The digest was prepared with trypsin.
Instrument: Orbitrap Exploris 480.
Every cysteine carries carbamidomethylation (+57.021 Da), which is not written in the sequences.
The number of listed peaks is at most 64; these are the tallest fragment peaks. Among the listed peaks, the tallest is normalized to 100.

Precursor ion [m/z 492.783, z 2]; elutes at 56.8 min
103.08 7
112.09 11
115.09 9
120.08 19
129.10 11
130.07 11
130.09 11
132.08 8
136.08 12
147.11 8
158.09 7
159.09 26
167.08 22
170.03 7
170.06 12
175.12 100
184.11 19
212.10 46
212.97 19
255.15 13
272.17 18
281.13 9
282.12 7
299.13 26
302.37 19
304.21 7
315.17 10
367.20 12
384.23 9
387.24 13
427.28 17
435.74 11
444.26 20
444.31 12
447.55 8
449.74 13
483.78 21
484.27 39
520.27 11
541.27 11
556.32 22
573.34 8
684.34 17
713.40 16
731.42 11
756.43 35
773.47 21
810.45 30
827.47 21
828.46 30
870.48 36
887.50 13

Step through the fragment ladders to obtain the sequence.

Charge 2+ and m/z 492.783 put the neutral mass of the precursor at 983.551 Da.

We read the y series from the C-terminus, starting from water plus a proton (19.018):
y1 175.12: +156.10 = R
y3 444.31: +269.19 = a gap consistent with L/I + R
y4 573.34: +129.03 = E
y6 773.47: +200.13 = a gap consistent with L/I + S, or T + V
y7 887.50: +114.03 = N
What remains between the final y ion and the whole peptide (MH+)? 97.06 = P

Series: b; read from: N-terminus; start: a proton (1.007):
b2 212.10: +211.09 = a gap consistent with N + P
b3 299.13: +87.03 = S
b5 541.27: +242.14 = a gap consistent with E + L/I, or K + N
b7 810.45: +269.18 = a gap consistent with L/I + R
From the final b ion to the whole peptide (MH+ minus water): 156.10 = R

Between the cleavages of b 299.13 and y 573.34, by the precursor mass: 113.10 = L/I

What the steps support is PNSLE{269.18}R; they leave the rest open. L = Leu or Ile.

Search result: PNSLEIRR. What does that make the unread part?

- IR: calculated 269.185, observed 269.18
The whole peptide comes to 983.551 Da, against 983.551 measured.

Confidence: 98%
Identified fragments:
imm R-NH3: 112.09
y1-NH3: 158.09
y1: 175.12
a2: 184.11
b2: 212.10
b3-H2O: 281.13
b3: 299.13
int. NSL: 315.17
y6 2+: 387.24
y3-NH3: 427.28
y7-NH3 2+: 435.74
y7 2+: 444.26
y3: 444.31
prec-H2O 2+: 483.78
prec-NH3 2+: 484.27
b5: 541.27
y4-NH3: 556.32
y4: 573.34
y6-NH3: 756.43
y6: 773.47
b7: 810.45
y7-NH3: 870.48
y7: 887.50